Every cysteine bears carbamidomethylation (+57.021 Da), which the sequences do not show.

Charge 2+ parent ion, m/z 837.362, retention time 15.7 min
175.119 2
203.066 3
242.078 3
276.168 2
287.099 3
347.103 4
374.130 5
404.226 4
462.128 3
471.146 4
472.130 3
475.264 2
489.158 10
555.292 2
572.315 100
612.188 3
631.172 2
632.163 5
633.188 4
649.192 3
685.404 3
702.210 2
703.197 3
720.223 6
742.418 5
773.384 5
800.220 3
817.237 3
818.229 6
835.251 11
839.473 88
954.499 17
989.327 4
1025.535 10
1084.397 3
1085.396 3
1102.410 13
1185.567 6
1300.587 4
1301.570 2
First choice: DSGNDCADPGIPAGATR, 0.99
Molecular formula: C65H104N22O28S
Calculated monoisotopic mass: 1672.7111 Da
Intensity explained: 95%
Bond coverage: 13 of 16
Ions assigned: 175.119 (y1); 203.066 (b2); 242.078 (b3-H2O); 276.168 (y2); 287.099 (internal GND); 347.103 (internal DCA); 374.130 (b4); 404.226 (y4); 462.128 (internal DCAD); 471.146 (b5-H2O); 472.130 (b5-NH3); 475.264 (y5); 489.158 (b5); 555.292 (y6-NH3); 572.315 (y6); 631.172 (b6-H2O); 632.163 (b6-NH3); 649.192 (b6); 685.404 (y7); 702.210 (b7-H2O); 703.197 (b7-NH3); 720.223 (b7); 742.418 (y8); 817.237 (b8-H2O); 818.229 (b8-NH3); 835.251 (b8); 839.473 (y9); 954.499 (y10); 989.327 (b10); 1025.535 (y11); 1084.397 (b11-H2O); 1085.396 (b11-H2O iso1); 1102.410 (b11); 1185.567 (y12); 1300.587 (y13)

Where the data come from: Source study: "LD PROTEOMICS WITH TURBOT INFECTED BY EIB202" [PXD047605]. Organism of origin: Scophthalmus maximus. Experimental condition: material: liver lipid droplets; time: 48 hours post-injection; treatment: PBS injection (control). The proteins had been digested by trypsin. Instrument: Q Exactive HF (fragmentation by HCD).